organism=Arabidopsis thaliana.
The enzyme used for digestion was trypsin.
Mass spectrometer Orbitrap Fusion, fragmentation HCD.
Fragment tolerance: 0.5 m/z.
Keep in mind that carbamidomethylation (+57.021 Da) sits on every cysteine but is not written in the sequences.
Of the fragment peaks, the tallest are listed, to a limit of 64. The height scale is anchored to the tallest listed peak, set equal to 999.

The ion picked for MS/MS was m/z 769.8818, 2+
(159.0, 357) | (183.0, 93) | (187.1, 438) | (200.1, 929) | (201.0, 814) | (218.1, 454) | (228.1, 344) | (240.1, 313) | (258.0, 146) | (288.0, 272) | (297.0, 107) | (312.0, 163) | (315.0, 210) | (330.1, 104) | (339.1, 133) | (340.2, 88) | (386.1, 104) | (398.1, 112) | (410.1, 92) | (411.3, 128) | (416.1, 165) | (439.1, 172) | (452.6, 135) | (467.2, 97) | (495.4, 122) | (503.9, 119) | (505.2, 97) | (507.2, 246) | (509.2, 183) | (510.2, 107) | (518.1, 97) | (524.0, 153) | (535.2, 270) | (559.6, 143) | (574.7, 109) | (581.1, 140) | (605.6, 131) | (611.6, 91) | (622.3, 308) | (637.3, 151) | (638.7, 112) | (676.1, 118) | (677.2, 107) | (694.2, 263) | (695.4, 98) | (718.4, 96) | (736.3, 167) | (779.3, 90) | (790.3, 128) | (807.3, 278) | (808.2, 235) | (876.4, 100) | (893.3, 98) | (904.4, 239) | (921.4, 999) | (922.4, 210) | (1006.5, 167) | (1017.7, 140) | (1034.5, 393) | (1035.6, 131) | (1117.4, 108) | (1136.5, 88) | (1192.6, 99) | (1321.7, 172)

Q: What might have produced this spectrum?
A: LNIGHSNANITGEQA 0.99

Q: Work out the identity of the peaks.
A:
- a2 or y2-H2O, 200.1
- y2, 218.1
- b2, 228.1
- y3-NH3, 330.1
- y4-H2O, 386.1
- b4, 398.1
- y5, 505.2
- a5, 507.2
- b5, 535.2
- b6, 622.3
- b7-H2O, 718.4
- b7, 736.3
- a8, 779.3
- b8-NH3, 790.3
- b8, 807.3
- b9-NH3, 904.4
- b9, 921.4
- b9 iso1, 922.4
- a10, 1006.5
- b10, 1034.5
- b10 iso1, 1035.6
- b12, 1192.6
- b13, 1321.7

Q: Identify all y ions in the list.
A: y2 and y5.